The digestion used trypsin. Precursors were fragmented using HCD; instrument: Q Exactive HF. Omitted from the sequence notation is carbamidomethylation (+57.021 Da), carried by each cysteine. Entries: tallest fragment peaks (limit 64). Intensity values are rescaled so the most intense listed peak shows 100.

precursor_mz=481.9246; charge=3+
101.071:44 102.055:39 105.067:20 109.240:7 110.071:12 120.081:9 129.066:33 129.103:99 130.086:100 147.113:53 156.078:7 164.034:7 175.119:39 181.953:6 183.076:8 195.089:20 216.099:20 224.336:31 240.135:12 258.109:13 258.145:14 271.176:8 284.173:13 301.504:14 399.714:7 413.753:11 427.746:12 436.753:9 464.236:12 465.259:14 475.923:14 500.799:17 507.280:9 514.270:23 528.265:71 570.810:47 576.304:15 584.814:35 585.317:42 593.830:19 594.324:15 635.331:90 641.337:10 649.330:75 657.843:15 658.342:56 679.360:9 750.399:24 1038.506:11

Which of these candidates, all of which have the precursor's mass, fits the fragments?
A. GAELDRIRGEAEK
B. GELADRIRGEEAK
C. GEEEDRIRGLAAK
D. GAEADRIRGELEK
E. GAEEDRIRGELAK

Choice D, GAEADRIRGELEK.

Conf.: 0.99
Ions assigned: y1-NH3 130.086 | y1-H2O 129.103 | b12++ 649.330 | b10++ 528.265 | y11++ 658.342 | y1 147.113 | a2 101.071 | y10-NH3++ 585.317 | immonium E 102.055 | b11++ 584.814 | b2 129.066 | y10++ 593.830 | y8++ 500.799 | y2-H2O 258.145 | precursor-H2O+++ 475.923 | b3 258.109 | b10-NH3 1038.506